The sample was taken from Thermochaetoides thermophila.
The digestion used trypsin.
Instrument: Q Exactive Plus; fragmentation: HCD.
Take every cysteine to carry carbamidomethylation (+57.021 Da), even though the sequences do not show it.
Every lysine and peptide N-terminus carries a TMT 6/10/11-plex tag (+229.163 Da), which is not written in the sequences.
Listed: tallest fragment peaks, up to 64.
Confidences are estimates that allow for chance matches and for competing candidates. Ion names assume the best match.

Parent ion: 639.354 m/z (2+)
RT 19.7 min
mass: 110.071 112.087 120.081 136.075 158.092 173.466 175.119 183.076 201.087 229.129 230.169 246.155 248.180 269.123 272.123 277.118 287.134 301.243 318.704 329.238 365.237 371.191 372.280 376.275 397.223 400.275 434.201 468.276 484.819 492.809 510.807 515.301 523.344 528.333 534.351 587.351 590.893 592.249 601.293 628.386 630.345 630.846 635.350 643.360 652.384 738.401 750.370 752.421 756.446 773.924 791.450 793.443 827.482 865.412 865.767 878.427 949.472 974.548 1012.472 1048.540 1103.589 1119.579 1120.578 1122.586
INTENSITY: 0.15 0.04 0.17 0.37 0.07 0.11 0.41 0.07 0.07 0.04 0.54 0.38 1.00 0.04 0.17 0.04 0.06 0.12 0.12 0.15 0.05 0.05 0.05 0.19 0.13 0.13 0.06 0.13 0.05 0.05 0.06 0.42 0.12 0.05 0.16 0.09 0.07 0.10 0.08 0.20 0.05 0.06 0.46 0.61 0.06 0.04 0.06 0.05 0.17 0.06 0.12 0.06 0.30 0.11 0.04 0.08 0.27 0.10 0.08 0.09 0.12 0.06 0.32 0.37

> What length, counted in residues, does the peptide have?
9 residues in total.

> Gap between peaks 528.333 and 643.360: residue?
The match is aspartate (D): gap 115.027, residue mass 115.027.

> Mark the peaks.
y1 at 175.119; y5 at 635.350; y6 at 750.370; y7 at 878.427; y8 at 949.472; b1 at 329.238; b2 at 400.275; b3 at 528.333; b4 at 643.360; b5 at 756.446; b6 at 827.482; b7 at 974.548; b8 at 1103.589; y1-NH3 at 158.092; y2-NH3 at 287.134; y3-NH3 at 434.201; a1 at 301.243; a2 at 372.280; precursor-H2O++ at 630.345; precursor-NH3++ at 630.846; immonium R-NH3 at 112.087; immonium F at 120.081; tag ion at 230.169

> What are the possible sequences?
VAQDIAFER
Match confidence: high
Competing matches: nothing close

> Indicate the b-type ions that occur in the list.
b1, b2, b3, b4, b5, b6, b7 and b8.

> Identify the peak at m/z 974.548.
m/z 974.548 corresponds to b7, i.e. the first 7 residues (VAQDIAF), charge 1+.